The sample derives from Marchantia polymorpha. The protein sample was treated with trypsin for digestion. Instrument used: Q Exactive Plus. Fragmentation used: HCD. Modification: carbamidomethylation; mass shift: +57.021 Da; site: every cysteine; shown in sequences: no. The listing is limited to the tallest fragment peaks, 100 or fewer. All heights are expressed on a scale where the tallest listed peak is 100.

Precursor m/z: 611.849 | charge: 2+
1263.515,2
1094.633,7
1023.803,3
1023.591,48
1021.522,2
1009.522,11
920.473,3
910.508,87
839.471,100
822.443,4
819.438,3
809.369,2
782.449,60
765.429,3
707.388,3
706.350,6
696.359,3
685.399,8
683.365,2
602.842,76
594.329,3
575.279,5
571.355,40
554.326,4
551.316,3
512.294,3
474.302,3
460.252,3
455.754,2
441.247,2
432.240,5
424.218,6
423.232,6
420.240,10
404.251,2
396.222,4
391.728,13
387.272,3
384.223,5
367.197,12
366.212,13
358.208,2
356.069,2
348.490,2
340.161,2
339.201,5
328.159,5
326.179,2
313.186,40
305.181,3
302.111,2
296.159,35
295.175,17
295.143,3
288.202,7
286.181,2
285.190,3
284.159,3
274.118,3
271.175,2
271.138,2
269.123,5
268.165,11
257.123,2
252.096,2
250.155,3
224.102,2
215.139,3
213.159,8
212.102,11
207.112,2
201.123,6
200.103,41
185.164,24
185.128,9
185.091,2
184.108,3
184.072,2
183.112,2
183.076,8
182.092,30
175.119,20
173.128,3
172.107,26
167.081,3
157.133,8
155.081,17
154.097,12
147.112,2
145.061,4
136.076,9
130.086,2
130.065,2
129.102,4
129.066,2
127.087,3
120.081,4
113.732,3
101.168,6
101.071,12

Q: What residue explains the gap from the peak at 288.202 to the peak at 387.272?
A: They sit 99.070 apart, and that matches valine (V) (residue mass 99.068).

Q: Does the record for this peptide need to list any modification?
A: No, there is none to report.

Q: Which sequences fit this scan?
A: QALAGPNPSVIR
Conf.: firm

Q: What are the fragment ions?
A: [(175.119, "y1"), (288.202, "y2"), (387.272, "y3"), (474.302, "y4"), (571.355, "y5"), (685.399, "y6"), (782.449, "y7"), (391.728, "y7 2+"), (839.471, "y8"), (420.240, "y8 2+"), (910.508, "y9"), (455.754, "y9 2+"), (1023.591, "y10"), (512.294, "y10 2+"), (1094.633, "y11"), (200.103, "b2"), (313.186, "b3"), (384.223, "b4"), (441.247, "b5"), (271.175, "y2-NH3"), (554.326, "y5-NH3"), (765.429, "y7-NH3"), (822.443, "y8-NH3"), (182.092, "b2-H2O"), (183.076, "b2-NH3"), (295.175, "b3-H2O"), (296.159, "b3-NH3"), (366.212, "b4-H2O"), (367.197, "b4-NH3"), (423.232, "b5-H2O"), (424.218, "b5-NH3"), (101.071, "a1"), (172.107, "a2"), (285.190, "a3"), (602.842, "precursor-H2O 2+"), (127.087, "internal GP-CO"), (129.066, "internal AG"), (155.081, "internal GP"), (157.133, "internal AL-CO"), (167.081, "internal PS-H2O"), (184.108, "internal PN-CO"), (185.091, "internal PS"), (185.128, "internal AL"), (212.102, "internal PN"), (269.123, "internal GPN"), (284.159, "internal PSV"), (339.201, "internal LAGP"), (340.161, "internal AGPN")]
Another precursor seems to contribute: VISSQGVFVASK, 2+, precursor 611.35. Ions: y1 147.112, b2 213.159, y3 305.181, y4 404.251, y5 551.316, y10 1009.522